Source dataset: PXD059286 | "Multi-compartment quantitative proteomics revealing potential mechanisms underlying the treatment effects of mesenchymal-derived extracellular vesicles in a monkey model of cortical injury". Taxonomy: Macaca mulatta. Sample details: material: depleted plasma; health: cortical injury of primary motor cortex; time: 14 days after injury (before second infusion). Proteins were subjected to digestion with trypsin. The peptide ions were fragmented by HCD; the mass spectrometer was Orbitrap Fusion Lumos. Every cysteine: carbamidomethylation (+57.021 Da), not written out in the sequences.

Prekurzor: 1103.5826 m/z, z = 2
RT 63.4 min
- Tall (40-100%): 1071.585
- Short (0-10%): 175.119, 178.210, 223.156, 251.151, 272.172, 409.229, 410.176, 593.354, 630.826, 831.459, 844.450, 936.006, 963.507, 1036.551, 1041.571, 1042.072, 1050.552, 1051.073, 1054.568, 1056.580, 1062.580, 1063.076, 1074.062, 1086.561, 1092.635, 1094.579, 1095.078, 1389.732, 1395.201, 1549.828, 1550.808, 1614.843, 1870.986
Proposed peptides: {"HLFM(ox)GVVSLRSPSGEALHPR": 0.90}
Modified residues: oxidation on M4
Elemental formula: C97H156N30O27S
Calculated monoisotopic mass: 2205.1477 Da
Error: +1.3 ppm
Intensity explained: 74%
Cleavages seen: 7 of 19
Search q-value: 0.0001
Ion assignments:
y1: 175.119
a2: 223.156
b2: 251.151
y2: 272.172
y3: 409.229
y5: 593.354
y16++: 831.459
y9: 963.507
parent-CH4SO++: 1071.585
b10-CH4SO: 1092.635
parent-H2O++: 1094.579
parent-NH3++: 1095.078
y13-NH3: 1389.732
b18-CH4SO: 1870.986